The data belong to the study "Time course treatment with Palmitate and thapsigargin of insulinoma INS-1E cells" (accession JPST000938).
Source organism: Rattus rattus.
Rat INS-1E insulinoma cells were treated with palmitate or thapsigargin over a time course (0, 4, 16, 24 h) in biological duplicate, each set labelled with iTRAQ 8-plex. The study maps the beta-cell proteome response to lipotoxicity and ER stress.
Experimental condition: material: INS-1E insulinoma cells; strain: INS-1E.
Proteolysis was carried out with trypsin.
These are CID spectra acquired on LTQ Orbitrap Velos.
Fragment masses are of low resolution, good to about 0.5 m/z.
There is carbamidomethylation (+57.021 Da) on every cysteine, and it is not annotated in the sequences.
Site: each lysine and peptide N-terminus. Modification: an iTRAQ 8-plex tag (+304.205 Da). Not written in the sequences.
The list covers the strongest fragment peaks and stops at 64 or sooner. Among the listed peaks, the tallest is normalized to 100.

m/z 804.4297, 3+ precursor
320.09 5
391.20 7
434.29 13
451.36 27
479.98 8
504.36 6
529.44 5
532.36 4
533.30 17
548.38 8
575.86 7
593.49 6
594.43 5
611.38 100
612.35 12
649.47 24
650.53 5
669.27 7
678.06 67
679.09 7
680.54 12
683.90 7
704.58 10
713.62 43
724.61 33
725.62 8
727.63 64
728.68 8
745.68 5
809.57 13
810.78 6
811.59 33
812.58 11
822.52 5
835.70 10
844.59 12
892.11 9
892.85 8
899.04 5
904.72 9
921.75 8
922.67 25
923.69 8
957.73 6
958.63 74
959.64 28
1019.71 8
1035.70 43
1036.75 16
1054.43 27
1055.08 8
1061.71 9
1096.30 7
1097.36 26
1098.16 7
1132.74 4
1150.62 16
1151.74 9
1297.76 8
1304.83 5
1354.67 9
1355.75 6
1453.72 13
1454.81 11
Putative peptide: EVFELLDM[+15.9949]GVFSLCK
Confidence: confident
Precursor error: -2.7 ppm | Share of listed intensity explained: 75% | Cleavages seen: 14 of 14 | Protein: Protein CMSS1 (Cmss1, Q5FVR6) | Observed mass: 2410.267 Da | Order not fixed by the main ion series: none
Fragment annotation:
320.09 5 unassigned
391.20 7 unassigned
434.29 13 b1
451.36 27 y1
479.98 8 y5^2
504.36 6 unassigned
529.44 5 y6^2
532.36 4 unassigned
533.30 17 b2
548.38 8 unassigned
575.86 7 b7^2
593.49 6 y2-H2O
594.43 5 unassigned
611.38 100 y2
612.35 12 y2 13C
649.47 24 b8^2
650.53 5 unassigned
669.27 7 unassigned
678.06 67 b9^2
679.09 7 unassigned
680.54 12 b3
683.90 7 unassigned
704.58 10 unassigned
713.62 43 unassigned
724.61 33 y3
725.62 8 y3 13C
727.63 64 b10^2
728.68 8 unassigned
745.68 5 y10^2
809.57 13 b4
810.78 6 unassigned
811.59 33 y4
812.58 11 y4 13C
822.52 5 unassigned
835.70 10 b12-H2O^2
844.59 12 b12^2
892.11 9 b13-H2O^2
892.85 8 unassigned
899.04 5 unassigned
904.72 9 b5-H2O
921.75 8 unassigned
922.67 25 b5
923.69 8 b5 13C
957.73 6 unassigned
958.63 74 y5
959.64 28 y5 13C
1019.71 8 unassigned
1035.70 43 b6
1036.75 16 b6 13C
1054.43 27 unassigned
1055.08 8 unassigned
1061.71 9 unassigned
1096.30 7 unassigned
1097.36 26 unassigned
1098.16 7 unassigned
1132.74 4 b7-H2O
1150.62 16 b7
1151.74 9 b7 13C
1297.76 8 b8
1304.83 5 unassigned
1354.67 9 b9
1355.75 6 b9 13C
1453.72 13 b10
1454.81 11 b10 13C